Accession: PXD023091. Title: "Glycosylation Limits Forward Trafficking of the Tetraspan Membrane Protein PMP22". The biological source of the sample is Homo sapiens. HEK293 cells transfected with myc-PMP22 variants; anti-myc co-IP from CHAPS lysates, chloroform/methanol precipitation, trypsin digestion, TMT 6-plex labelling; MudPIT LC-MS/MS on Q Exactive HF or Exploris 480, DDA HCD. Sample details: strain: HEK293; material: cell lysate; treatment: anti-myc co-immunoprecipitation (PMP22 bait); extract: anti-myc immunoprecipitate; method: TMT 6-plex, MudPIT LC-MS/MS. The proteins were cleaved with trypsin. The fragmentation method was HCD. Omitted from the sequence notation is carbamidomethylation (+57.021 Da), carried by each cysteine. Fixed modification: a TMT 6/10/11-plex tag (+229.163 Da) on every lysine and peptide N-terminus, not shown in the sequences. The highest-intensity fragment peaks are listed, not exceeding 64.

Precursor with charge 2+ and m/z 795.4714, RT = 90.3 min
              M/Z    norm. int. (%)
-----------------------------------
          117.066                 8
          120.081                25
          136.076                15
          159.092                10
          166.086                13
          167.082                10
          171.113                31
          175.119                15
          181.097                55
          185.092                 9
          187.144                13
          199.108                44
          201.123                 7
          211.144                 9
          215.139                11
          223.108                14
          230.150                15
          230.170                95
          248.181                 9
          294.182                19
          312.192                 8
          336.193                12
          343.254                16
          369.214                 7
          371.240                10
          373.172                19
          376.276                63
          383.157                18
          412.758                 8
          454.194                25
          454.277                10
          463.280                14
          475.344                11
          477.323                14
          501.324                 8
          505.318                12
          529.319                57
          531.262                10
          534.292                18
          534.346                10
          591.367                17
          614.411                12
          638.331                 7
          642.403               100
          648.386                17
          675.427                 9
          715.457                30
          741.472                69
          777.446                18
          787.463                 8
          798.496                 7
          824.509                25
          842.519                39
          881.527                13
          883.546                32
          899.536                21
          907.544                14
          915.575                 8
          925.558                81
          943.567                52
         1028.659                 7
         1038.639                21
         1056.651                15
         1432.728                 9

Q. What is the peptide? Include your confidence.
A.
* LGEIVTTIPTIGF, 99%

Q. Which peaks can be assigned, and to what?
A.
mz,ion
166.086,y1
223.108,y2
336.193,y3
534.292,y5
343.254,b1
529.319,b3
642.403,b4
741.472,b5
842.519,b6
943.567,b7
1056.651,b8
824.509,b6-18
925.558,b7-18
1038.639,b8-18
501.324,a3
614.411,a4
915.575,a7
1028.659,a8
171.113,internal IG
181.097,internal PT-18
187.144,internal TI-28
199.108,internal PT
201.123,internal VT
211.144,internal IP
215.139,internal TI
294.182,internal TIP-18
312.192,internal TIP
369.214,internal PTIG
120.081,immonium F
230.170,whole tag

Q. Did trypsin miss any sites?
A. Missed cleavages: none.

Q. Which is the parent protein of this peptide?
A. ADP-ribosylation factor 1 (ARF1, P84077), residues 39 to 51 (shared; other genes: 3).

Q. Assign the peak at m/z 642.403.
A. m/z 642.403 is due to b4, that is, the first 4 residues (LGEI), charge 1+.

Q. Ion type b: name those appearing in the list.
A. b1, b3, b4, b5, b6, b7 and b8.